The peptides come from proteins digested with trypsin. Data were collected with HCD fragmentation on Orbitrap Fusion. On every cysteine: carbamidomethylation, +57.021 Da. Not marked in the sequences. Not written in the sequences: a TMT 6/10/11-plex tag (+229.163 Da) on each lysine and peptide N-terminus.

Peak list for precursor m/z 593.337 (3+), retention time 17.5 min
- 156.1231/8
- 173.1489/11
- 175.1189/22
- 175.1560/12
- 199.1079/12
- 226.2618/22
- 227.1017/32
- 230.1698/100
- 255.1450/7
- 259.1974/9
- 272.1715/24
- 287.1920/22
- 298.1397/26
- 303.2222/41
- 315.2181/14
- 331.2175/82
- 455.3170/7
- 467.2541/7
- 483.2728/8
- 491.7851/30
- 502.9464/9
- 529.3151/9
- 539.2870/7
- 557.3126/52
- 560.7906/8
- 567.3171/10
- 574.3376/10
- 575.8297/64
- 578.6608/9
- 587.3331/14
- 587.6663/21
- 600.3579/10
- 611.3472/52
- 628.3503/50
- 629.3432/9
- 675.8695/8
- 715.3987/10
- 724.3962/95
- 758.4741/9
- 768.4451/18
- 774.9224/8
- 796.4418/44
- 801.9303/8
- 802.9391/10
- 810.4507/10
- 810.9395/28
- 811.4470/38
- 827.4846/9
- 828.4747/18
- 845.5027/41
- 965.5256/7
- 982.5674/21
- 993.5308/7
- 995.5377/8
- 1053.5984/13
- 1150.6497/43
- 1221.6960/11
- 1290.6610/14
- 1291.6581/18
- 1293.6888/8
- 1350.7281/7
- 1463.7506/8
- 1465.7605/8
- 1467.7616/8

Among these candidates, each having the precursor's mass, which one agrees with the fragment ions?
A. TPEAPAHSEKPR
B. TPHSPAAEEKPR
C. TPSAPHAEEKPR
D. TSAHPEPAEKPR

Result: A, TPEAPAHSEKPR.

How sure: 0.99
Annotated peaks:
175.12 → y1
272.17 → y2
315.22 → y3²⁺
758.47 → y4
845.50 → y5
982.57 → y6
491.79 → y6²⁺
1053.60 → y7
1150.65 → y8
575.83 → y8²⁺
1221.70 → y9
611.35 → y9²⁺
1350.73 → y10
675.87 → y10²⁺
724.40 → y11²⁺
331.22 → b1
557.31 → b3
628.35 → b4
796.44 → b6
467.25 → b7²⁺
255.15 → y2-NH3
828.47 → y5-NH3
483.27 → y6-NH3²⁺
567.32 → y8-NH3²⁺
303.22 → a1
529.32 → a3
600.36 → a4
768.45 → a6
587.33 → parent-H2O³⁺
587.67 → parent-NH3³⁺
199.11 → internal PE-CO
227.10 → internal PE
298.14 → internal PEA
455.32 → internal KP
574.34 → internal SEK
230.17 → whole tag